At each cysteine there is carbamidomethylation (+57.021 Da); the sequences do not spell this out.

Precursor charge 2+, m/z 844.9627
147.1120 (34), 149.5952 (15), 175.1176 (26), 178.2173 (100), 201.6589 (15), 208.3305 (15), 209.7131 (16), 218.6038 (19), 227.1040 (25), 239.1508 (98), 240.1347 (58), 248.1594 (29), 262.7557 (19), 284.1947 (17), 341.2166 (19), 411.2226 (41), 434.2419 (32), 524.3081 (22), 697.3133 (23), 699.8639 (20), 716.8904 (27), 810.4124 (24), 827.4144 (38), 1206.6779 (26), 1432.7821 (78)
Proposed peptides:
* QKPEVDQQIVIYTK, 0.90
PTMs: none
Formula: C76H125N19O24
Explained intensity: 57%
Backbone bonds with an ion: 6 of 13
Source protein: Tetraspanin-5 (TSPAN5, P62079)
Protein positions: 206-219
Protein's organism: Homo sapiens
Precursor neutral mass: 1687.911 Da
Assigned peaks: 147.11 [y1+], 227.10 [int PE], 239.15 [b2-H2O+], 240.13 [b2-NH3+], 248.16 [y2+], 341.22 [int QIV], 411.22 [y3+], 524.31 [y4+], 697.31 [int PEVDQQ], 716.89 [y12++], 1206.68 [y10+], 1432.78 [y12+]

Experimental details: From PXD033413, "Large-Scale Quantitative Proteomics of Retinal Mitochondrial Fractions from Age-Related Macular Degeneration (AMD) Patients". The sample was taken from Homo sapiens. Sample details: material: retinal pigment epithelium, organelle-enriched fraction; clinical group: early AMD (Minnesota Grading System stage 2). The digestion used trypsin. Recorded on Orbitrap Fusion Lumos.